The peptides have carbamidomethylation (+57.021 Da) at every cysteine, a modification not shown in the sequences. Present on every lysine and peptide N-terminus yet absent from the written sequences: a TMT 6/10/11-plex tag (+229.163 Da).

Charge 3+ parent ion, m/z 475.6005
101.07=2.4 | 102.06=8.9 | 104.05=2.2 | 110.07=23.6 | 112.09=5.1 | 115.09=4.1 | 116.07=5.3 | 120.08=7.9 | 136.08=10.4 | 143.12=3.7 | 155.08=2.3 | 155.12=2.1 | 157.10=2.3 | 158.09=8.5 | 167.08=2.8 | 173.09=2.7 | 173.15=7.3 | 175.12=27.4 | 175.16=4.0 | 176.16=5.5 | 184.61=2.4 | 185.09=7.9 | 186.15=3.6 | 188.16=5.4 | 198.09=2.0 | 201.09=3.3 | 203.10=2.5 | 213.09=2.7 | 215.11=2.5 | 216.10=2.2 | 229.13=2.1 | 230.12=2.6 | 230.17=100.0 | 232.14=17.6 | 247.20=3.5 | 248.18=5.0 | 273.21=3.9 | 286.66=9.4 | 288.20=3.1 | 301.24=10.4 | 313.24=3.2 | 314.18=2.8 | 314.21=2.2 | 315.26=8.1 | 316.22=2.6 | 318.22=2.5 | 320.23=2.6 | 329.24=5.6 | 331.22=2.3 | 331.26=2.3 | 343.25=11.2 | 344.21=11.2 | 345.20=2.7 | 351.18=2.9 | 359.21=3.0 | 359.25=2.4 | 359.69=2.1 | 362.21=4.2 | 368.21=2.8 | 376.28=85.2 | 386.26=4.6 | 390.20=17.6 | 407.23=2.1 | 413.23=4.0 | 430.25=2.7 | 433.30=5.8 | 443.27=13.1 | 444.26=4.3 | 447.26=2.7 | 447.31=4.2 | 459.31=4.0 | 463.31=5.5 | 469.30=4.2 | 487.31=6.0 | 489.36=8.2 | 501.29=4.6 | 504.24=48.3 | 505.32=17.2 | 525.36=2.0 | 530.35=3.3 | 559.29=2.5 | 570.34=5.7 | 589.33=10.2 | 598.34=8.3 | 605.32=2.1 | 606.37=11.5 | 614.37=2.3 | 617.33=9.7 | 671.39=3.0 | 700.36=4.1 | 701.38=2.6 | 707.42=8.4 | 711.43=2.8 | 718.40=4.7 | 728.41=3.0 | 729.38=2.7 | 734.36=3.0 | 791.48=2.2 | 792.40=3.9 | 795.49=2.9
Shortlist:
1. CNITTTEK 99%
PTMs: only the fixed ones
Formula: C54[13C]8H107N13[15N]2O20S
Calculated monoisotopic mass: 1423.7747 Da
Error: +3.5 ppm
Share of listed intensity explained: 44%
Cleavages seen: 7 of 7
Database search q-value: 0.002
Species: Mus musculus
Precursor neutral mass: 1423.780 Da
Order taken from the database: none
Fragment ions: imm. E = 102.06 | tag ion = 230.17 | y(1)-NH3 = 359.25 | a(1) = 362.21 | y(1) = 376.28 | b(1) = 390.20 | y(2)-H2O = 487.31 | b(2) = 504.24 | y(2) = 505.32 | a(3) = 589.33 | y(3) = 606.37 | b(3) = 617.33 | b(4)-H2O = 700.36 | y(4) = 707.42

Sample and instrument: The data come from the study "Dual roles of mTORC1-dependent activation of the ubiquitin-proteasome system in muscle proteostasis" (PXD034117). The biological source of the sample is Mus musculus. Recorded for this sample: material: skeletal muscle. Digestion: trypsin. Instrument for these spectra: Q Exactive HF.